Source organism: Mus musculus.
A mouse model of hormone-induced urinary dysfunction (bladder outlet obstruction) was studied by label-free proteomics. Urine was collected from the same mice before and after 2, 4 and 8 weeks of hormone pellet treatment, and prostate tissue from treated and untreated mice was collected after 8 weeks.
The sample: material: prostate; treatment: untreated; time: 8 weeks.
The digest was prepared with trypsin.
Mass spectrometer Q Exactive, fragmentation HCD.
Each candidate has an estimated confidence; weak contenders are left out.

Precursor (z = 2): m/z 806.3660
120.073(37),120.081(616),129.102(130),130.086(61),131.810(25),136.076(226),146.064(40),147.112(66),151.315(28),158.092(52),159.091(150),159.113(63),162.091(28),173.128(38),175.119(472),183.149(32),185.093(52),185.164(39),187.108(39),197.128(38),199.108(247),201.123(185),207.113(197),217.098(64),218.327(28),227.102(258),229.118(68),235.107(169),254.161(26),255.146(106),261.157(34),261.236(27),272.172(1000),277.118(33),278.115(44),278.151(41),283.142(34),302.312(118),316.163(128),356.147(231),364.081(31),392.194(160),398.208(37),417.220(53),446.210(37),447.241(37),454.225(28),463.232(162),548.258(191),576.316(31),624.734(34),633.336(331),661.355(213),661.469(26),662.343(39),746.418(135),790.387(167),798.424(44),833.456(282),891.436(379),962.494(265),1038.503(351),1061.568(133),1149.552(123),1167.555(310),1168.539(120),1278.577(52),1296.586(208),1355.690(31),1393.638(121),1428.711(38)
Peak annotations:
175.119	y1 +R
417.220	y3 +NQ
548.258	y4 +M
790.387	y6 +EI
891.436	y7 +T
1038.503	y8 +F
1167.555	y9 +E
1296.586	y10 +E
1393.638	y11 +P
158.092	y1-NH3
1278.577	y10-H2O
356.147	internal-PEE
120.081	imm. F
Top hit: MSPEEFTEIMNQR
Reliability: good
Mods: none
Chemical formula: C67H106N18O24S2
Calculated mass: 1610.7069 Da
Bond coverage: 9 of 12
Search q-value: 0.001
Protein match: Hydroxymethylglutaryl-CoA synthase, mitochondrial (Hmgcs2, P54869)
Organism: Mus musculus